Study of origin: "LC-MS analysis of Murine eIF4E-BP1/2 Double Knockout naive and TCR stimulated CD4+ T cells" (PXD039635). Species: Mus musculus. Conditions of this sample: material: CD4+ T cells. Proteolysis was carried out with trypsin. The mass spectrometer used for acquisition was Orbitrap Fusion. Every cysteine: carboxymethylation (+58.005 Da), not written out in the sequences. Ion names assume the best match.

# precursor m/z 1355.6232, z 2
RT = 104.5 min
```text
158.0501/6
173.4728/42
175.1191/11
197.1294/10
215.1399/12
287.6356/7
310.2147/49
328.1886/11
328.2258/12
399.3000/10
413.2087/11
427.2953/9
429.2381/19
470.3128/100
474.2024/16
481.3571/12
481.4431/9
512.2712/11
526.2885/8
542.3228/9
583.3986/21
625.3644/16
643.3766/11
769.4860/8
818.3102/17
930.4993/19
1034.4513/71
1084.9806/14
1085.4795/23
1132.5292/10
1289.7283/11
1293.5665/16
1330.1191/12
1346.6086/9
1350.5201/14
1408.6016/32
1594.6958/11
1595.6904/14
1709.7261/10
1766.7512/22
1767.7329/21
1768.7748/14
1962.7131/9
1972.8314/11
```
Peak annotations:
175.1191 y1
470.3128 y4
583.3986 y5
769.4860 y6
930.4993 y7
1293.5665 y10
1408.6016 y11
1594.6958 y13
1709.7261 y14
1766.7512 y15
1034.4513 y18²⁺
1084.9806 y19²⁺
215.1399 b2
328.2258 b3
427.2953 b4
542.3228 b5
643.3766 b6
197.1294 b2-H2O
310.2147 b3-H2O
625.3644 b6-H2O
399.3000 a4
1346.6086 p-H2O²⁺
328.1886 internal LVD
413.2087 internal VDTP
429.2381 internal TLVD
474.2024 internal PGFGD
1085.4795 y19²⁺ 13C
1595.6904 y13 13C
ID: LTLVDTPGFGDSVDCSDCWLPVVR, probability 0.99
Chemical formula: C118H180N28O41S2
Calculated monoisotopic mass: 2709.2302 Da
Precursor error: +0.6 ppm
Matched intensity: 73%
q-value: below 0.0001
Neutral mass: 2709.232 Da
Residues whose order the peaks leave open: L1-T2, P7-F9, S12-V13, C15-D17, P21-V23